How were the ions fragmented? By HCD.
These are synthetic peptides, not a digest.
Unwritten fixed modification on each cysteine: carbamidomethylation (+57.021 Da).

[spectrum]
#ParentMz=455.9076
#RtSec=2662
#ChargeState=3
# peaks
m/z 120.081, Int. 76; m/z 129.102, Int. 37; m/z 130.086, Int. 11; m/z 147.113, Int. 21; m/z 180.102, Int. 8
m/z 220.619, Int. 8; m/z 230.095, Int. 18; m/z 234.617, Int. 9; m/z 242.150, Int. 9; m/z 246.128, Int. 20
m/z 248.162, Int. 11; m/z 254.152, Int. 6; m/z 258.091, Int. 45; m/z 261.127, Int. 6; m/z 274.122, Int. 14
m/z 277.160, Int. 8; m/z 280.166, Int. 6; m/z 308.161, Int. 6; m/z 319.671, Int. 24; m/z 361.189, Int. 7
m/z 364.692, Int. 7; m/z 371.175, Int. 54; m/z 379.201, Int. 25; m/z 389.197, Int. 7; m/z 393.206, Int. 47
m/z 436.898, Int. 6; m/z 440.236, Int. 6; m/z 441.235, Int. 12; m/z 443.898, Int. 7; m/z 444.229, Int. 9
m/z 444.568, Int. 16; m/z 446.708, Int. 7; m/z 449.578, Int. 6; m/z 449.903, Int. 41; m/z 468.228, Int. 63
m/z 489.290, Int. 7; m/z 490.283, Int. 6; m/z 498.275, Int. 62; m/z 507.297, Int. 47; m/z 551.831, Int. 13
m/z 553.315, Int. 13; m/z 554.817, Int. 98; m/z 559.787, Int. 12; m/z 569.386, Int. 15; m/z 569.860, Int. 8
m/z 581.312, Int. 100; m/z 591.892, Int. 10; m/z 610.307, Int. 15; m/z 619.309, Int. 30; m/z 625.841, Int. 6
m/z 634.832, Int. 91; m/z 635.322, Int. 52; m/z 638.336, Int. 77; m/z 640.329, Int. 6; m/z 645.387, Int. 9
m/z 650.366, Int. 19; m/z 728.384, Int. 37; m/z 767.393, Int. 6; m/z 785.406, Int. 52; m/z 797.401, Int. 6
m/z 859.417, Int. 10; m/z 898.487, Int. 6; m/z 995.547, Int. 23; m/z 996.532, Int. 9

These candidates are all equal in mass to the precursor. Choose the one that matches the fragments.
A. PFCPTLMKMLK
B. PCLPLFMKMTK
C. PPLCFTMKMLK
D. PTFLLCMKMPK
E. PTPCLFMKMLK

B. Compare the matched b and y ions: 4 for A, 22 for B, 6 for C, 3 for D and 4 for E.

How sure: near certain
Peaks accounted for:
147.113	y1
248.162	y2
379.201	y3
507.297	y4
254.152	y4++
638.336	y5
319.671	y5++
785.406	y6
393.206	y6++
898.487	y7
995.547	y8
498.275	y8++
554.817	y9++
634.832	y10++
258.091	b2
371.175	b3
468.228	b4
581.312	b5
728.384	b6
859.417	b7
559.787	b9++
610.307	b10++
129.102	y1-H2O
130.086	y1-NH3
361.189	y3-H2O
489.290	y4-H2O
767.393	y6-H2O
441.235	y7-NH3++
230.095	a2
440.236	a4
553.315	a5
449.903	p-H2O+++
246.128	internal CL-CO
274.122	internal CL
120.081	Imm-F